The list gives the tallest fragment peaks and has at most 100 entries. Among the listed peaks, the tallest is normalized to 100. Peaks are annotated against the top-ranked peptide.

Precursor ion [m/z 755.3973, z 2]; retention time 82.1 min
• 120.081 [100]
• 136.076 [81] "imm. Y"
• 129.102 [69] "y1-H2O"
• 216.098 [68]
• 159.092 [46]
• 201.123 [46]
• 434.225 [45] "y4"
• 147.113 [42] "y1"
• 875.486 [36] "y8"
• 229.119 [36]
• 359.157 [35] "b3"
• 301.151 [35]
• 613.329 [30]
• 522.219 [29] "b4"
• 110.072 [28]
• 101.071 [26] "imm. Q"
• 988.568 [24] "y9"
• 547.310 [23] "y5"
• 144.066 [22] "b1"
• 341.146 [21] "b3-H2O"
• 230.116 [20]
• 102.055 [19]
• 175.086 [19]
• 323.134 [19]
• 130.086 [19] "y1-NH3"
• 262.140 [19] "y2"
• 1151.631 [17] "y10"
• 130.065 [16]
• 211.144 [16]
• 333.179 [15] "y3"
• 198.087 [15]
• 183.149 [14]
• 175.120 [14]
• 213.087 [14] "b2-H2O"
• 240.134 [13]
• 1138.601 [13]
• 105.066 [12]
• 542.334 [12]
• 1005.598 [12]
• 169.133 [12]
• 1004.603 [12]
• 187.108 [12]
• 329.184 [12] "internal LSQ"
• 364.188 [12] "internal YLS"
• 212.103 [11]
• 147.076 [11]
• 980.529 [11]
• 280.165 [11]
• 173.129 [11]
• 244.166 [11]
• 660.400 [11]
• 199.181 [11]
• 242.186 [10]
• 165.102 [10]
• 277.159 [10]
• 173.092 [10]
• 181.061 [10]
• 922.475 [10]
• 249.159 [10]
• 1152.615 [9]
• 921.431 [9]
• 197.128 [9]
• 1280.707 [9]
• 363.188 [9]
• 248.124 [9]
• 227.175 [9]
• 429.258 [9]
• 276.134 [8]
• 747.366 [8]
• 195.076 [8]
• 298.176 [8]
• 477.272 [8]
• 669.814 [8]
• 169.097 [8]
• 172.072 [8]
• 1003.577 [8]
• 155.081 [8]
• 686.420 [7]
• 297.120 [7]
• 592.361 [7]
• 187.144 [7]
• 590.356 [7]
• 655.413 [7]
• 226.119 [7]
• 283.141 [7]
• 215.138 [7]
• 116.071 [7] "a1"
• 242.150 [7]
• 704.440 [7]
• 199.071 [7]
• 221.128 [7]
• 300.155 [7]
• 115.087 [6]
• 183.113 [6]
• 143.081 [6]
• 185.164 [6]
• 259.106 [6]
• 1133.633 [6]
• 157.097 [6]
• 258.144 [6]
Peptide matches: {"(ac)-TSQYLSQLITADK": "probable"}
Modified residues: acetylation on the N-terminus
Elemental formula: C66H108N16O24
Error: +5.2 ppm
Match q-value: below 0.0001
Protein match: LD33138p (Mtx2, Q9VW58)
Residues: 2-14
Taxon: Drosophila melanogaster
Order taken from the database: S2-Q3, S6-L8

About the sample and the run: The specimen is from Drosophila melanogaster. The proteins underwent trypsin digestion. Instrument: Q Exactive, HCD.